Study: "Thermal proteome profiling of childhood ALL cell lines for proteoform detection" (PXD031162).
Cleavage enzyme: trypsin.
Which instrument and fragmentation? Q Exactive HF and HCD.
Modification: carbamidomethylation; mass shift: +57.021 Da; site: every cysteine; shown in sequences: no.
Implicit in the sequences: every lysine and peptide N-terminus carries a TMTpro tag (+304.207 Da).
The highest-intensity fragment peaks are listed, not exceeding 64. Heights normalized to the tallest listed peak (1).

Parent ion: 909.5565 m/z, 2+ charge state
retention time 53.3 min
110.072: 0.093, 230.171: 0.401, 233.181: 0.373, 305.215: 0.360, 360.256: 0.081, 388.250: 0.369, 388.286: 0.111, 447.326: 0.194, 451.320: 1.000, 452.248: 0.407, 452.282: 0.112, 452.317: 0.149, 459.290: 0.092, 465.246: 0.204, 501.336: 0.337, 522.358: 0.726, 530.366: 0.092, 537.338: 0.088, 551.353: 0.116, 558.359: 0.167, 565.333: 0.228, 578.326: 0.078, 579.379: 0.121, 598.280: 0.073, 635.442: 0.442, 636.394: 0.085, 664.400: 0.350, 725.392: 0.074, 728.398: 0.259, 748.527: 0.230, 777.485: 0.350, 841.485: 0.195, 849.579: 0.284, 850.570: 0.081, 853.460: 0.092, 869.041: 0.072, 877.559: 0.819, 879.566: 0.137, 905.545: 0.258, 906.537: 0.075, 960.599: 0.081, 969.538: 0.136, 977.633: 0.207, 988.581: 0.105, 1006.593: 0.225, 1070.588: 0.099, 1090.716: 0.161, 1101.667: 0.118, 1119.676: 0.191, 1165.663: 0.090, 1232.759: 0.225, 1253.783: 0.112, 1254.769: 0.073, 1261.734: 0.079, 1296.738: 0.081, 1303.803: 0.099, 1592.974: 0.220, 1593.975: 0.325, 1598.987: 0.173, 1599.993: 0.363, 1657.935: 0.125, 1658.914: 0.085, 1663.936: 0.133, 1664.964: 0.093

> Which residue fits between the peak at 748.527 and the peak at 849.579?
Measured gap 101.052 versus residue mass 101.048: a match to threonine (T).

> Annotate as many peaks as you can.
y1 +K (451.320), y2 +A (522.358), y3 +L (635.442), y4 +L (748.527), y5 +T (849.579), y6 +Q (977.633), y7 +L (1090.716), y8 +Y (1253.783), b1 +M[+15.9949] (452.248), b2 +I (565.333), b3 +Y (728.398), b4 +L (841.485), b5 +Q (969.538), b6 +T (1070.588), y6-NH3 (960.599), b2-CH4SO (501.336), b3-CH4SO (664.400), b4-CH4SO (777.485), b5-CH4SO (905.545), b6-CH4SO (1006.593), b7-CH4SO (1119.676), b7-H2O (1165.663), b8-CH4SO (1232.759), b9-CH4SO (1303.803), a2 (537.338), p-CH4SO²⁺ (877.559), intact tag (305.215)

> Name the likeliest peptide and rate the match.
* M[+15.9949]IYLQTLLAK: 99%

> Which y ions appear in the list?
y1, y2, y3, y4, y5, y6, y7 and y8.

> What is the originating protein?
Breakpoint cluster region protein (BCR, P11274), residues 56 to 65.